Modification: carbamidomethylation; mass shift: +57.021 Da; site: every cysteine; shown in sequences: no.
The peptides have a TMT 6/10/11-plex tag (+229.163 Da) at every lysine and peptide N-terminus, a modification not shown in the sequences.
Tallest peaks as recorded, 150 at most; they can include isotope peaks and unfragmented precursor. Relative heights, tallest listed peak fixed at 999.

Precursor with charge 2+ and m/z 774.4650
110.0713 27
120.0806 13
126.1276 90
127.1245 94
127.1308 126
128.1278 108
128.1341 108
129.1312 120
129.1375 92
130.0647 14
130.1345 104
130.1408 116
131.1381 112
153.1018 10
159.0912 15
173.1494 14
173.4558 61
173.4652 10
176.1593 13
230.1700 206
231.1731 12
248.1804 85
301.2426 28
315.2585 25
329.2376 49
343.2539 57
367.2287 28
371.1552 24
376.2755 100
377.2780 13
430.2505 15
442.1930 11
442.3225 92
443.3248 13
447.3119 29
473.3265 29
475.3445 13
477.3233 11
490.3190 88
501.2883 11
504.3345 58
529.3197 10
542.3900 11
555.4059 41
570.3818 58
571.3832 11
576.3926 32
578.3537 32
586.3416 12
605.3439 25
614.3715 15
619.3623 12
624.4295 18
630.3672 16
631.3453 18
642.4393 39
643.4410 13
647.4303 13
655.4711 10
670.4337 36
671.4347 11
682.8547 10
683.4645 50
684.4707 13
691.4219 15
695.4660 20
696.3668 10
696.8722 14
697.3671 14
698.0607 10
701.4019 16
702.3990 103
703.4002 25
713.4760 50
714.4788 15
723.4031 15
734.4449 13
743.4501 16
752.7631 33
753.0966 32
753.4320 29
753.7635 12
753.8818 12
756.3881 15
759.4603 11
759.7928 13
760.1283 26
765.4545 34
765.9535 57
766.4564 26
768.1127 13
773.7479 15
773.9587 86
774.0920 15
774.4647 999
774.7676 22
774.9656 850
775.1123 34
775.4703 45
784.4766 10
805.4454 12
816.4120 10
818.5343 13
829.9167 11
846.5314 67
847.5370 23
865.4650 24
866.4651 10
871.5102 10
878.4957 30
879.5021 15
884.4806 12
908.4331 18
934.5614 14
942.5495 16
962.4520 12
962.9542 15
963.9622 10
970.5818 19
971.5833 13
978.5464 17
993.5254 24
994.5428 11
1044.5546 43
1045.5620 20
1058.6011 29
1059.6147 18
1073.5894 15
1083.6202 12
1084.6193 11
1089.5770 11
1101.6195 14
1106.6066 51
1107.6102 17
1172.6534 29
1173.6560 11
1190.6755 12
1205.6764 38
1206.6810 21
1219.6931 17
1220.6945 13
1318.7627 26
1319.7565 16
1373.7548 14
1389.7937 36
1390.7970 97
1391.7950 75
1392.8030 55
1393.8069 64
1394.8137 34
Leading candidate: IVLDNSVMAK - almost certain, 99%
Elemental formula: C63[13C]8H124N14[15N]2O19S; Precursor error: -0.3 ppm; Explained intensity: 62%; Bond coverage: 9 of 9; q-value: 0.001; Organism: Homo sapiens; Neutral mass: 1546.915 Da
Fragment assignments:
p++ 774.4647
p++ 13C 774.9656
cleaved tag 230.1700
reporter ion 127.1308
reporter ion 129.1312
reporter ion 130.1408
reporter ion 131.1381
reporter ion 128.1341
reporter ion 128.1278
reporter ion 130.1345
y1 376.2755
reporter ion 127.1245
b2 442.3225
reporter ion 129.1375
reporter ion 126.1276
p-NH3++ 765.9535
b1 343.2539
y8 1106.6066
p++ 13C2 775.4703
b3 555.4059
a4 642.4393
y9 1205.6764
b4 670.4337
p-H2O++ 765.4545
y3 578.3537
y6 878.4957
y2 447.3119
b9 1172.6534
p-NH3++ 13C 766.4564
a1 315.2585
y7 993.5254
y9 13C 1206.6810
b7 970.5818
y8 13C 1107.6102
y6 13C 879.5021
b8 1101.6195
b7 13C 971.5833
b2 13C 443.3248
a4 13C 643.4410
y1 13C 377.2780
cleaved tag 13C 231.1731
b9 13C 1173.6560
y8-NH3 1089.5770
b4 13C 671.4347
b6 871.5102
b5 784.4766

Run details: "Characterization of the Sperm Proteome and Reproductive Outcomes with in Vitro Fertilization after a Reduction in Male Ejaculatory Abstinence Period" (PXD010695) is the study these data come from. Taxon: Homo sapiens. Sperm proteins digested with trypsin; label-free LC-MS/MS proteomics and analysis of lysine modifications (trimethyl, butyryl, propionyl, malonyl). Sample conditions: material: sperm from semen; clinical group: normal. Digestion of the proteins employed trypsin. Instrument: Orbitrap Fusion; fragmentation: HCD.